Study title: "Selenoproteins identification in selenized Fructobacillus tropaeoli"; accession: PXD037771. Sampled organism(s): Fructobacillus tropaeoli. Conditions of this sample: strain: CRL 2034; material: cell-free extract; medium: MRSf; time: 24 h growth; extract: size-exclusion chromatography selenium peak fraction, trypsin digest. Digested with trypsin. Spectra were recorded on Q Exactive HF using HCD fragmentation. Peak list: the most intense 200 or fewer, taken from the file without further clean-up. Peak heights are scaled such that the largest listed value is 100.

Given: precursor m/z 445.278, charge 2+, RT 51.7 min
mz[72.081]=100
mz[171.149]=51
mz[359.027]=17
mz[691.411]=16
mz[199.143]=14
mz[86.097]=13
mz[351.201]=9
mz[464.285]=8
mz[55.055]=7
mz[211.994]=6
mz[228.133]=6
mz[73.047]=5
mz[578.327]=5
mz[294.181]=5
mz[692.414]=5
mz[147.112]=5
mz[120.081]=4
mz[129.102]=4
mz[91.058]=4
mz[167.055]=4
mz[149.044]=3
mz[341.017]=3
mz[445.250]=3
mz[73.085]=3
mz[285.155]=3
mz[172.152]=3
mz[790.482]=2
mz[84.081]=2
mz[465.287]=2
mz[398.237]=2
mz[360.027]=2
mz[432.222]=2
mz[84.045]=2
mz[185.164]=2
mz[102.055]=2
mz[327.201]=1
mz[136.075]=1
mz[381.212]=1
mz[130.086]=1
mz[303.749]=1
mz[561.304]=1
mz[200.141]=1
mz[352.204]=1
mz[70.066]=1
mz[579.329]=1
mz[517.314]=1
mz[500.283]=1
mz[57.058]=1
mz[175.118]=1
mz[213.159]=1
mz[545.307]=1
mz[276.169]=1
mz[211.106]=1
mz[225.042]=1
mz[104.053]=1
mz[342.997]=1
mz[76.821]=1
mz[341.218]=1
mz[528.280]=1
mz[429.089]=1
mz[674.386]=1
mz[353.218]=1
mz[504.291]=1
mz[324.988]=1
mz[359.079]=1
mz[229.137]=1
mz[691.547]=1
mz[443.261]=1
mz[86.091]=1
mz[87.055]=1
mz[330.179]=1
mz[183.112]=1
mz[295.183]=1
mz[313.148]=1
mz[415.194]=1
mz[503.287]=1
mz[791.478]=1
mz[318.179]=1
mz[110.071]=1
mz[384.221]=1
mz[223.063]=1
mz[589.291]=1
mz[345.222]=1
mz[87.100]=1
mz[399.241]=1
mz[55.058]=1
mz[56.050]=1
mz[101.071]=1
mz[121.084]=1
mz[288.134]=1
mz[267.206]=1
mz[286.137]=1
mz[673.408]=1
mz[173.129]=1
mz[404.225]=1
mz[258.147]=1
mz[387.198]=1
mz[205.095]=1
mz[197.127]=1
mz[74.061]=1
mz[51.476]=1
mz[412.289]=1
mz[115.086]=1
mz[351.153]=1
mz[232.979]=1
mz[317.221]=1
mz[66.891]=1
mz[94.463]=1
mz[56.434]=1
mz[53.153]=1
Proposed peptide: VVLNLGFK
Match confidence: 0.99
Modifications: none
Elemental formula: C43H72N10O10
Theoretical neutral mass: 888.5433 Da
Intensity explained: 75%
Cleavages seen: 7 of 7
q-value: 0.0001
Protein match: Probable potassium transport system protein Kup (kup, A0A3F3H1F0)
Location: 544-551
Protein's organism: Fructobacillus tropaeoli
Neutral mass: 888.541 Da
Assignments:
m/z 72.081: immonium V
m/z 73.085: immonium V iso1
m/z 84.081: immonium K-17
m/z 86.097: immonium L/I
m/z 87.055: immonium N
m/z 87.100: immonium L/I iso1
m/z 120.081: immonium F
m/z 121.084: immonium F iso1
m/z 129.102: y1-18
m/z 130.086: y1-17
m/z 147.112: y1
m/z 171.149: a2
m/z 172.152: a2 iso1
m/z 185.164: int. VL-28
m/z 199.143: b2
m/z 205.095: int. GF
m/z 213.159: int. VL
m/z 228.133: int. LN
m/z 229.137: int. LN iso1
m/z 276.169: y2-18
m/z 285.155: int. NLG
m/z 294.181: y2
m/z 295.183: y2 iso1
m/z 318.179: int. LGF
m/z 327.201: int. VLN
m/z 341.218: int. LNL
m/z 351.201: y3
m/z 352.204: y3 iso1
m/z 398.237: int. LNLG
m/z 399.241: int. LNLG iso1
m/z 432.222: int. NLGF
m/z 464.285: y4
m/z 465.287: y4 iso1
m/z 561.304: y5-17
m/z 578.327: y5
m/z 579.329: y5 iso1
m/z 674.386: y6-17
m/z 691.411: y6
m/z 692.414: y6 iso1
m/z 790.482: y7
m/z 791.478: y7 iso1